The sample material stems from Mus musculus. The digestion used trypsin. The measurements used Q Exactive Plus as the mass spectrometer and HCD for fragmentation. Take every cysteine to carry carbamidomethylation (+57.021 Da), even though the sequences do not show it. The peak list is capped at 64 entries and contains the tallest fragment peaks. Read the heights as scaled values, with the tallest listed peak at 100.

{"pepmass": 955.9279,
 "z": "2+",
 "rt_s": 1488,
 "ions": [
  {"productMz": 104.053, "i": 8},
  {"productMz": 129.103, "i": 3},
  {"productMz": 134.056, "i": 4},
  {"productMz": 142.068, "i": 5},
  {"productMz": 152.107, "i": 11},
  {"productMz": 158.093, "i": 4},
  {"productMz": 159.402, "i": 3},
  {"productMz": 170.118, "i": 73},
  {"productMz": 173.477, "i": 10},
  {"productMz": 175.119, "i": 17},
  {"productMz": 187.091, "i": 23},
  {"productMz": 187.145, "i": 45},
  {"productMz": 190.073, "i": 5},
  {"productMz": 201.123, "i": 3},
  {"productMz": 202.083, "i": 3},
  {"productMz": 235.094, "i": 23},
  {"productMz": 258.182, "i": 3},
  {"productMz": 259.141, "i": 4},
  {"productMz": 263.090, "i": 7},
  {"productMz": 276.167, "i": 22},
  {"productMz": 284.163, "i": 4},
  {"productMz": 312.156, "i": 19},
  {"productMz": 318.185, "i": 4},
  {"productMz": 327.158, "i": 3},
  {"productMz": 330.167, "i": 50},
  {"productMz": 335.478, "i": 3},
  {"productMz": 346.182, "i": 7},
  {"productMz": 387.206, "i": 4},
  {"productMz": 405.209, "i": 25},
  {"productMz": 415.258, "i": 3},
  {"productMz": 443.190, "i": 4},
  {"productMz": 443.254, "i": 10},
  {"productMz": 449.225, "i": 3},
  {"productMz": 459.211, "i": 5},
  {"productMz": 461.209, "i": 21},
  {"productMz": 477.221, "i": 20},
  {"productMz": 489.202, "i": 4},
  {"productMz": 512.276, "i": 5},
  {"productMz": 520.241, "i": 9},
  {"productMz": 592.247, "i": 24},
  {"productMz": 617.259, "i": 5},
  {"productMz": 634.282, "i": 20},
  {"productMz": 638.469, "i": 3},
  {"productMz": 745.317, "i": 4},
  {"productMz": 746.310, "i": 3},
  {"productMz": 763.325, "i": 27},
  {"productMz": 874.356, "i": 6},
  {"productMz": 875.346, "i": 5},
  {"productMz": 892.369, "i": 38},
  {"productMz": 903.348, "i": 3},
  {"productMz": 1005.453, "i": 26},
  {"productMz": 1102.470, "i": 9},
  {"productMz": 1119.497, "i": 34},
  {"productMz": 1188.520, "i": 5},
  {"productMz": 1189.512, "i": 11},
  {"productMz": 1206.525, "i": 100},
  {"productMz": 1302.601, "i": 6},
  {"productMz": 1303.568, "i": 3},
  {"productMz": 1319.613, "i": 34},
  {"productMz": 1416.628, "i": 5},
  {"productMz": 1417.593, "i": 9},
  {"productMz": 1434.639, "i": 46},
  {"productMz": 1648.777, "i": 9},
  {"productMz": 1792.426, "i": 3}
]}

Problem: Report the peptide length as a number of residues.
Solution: A total of 15 residues.

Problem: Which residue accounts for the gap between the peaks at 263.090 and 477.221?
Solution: Difference 214.131, in line with lysine (K) with hydroxyisobutyrylation (residue mass 214.132).

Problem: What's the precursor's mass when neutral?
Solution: From (m/z − 1.00728) × 2 we get 1909.841 Da.

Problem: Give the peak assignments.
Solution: [(175.12, "y(1)"), (276.17, "y(2)"), (405.21, "y(3)"), (520.24, "y(4)"), (634.28, "y(5)"), (763.33, "y(6)"), (892.37, "y(7)"), (1005.45, "y(8)"), (1119.50, "y(9)"), (1206.53, "y(10)"), (1319.61, "y(11)"), (1434.64, "y(12)"), (1648.78, "y(13)"), (263.09, "b(2)"), (477.22, "b(3)"), (592.25, "b(4)"), (158.09, "y(1)-NH3"), (259.14, "y(2)-NH3"), (617.26, "y(5)-NH3"), (745.32, "y(6)-H2O"), (874.36, "y(7)-H2O"), (875.35, "y(7)-NH3"), (1102.47, "y(9)-NH3"), (1188.52, "y(10)-H2O"), (1189.51, "y(10)-NH3"), (1416.63, "y(12)-H2O"), (459.21, "b(3)-H2O"), (235.09, "a(2)"), (449.23, "a(3)"), (201.12, "internal IS"), (202.08, "internal SN"), (318.19, "internal MK[hydroxyisobutyryl]-CO"), (330.17, "internal K[hydroxyisobutyryl]D"), (346.18, "internal MK[hydroxyisobutyryl]"), (443.25, "internal K[hydroxyisobutyryl]DI"), (461.21, "internal MK[hydroxyisobutyryl]D"), (104.05, "Imm-M")]

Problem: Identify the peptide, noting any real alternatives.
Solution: MMK[hydroxyisobutyryl]DISNLEENDETR
Estimated probability: 90%